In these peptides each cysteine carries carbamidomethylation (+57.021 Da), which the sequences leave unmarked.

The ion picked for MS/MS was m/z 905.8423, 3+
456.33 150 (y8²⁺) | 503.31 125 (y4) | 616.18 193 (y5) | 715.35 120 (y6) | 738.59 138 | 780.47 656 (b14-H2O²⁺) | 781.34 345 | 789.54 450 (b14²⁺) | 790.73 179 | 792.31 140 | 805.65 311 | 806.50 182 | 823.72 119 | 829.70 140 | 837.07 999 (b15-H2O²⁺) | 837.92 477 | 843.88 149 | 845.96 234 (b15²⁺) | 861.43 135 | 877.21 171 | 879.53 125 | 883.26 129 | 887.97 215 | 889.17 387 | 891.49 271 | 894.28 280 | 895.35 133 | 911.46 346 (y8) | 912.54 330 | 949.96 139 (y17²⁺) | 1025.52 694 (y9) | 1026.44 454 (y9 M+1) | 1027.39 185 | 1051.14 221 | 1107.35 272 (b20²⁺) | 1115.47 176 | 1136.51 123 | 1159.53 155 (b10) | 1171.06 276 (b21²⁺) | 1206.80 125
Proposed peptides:
1) ALFEIDQDKVFGLTINPVVLQSIR: 90%
Mods: none | Formula: C125H203N31O36 | Precursor mass error: +1.6 ppm | Share of listed intensity explained: 50% | Measured neutral mass: 2714.505 Da

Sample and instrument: The peptides come from proteins digested with trypsin. These are CID spectra. Fragment masses are of low resolution, good to about 0.5 m/z.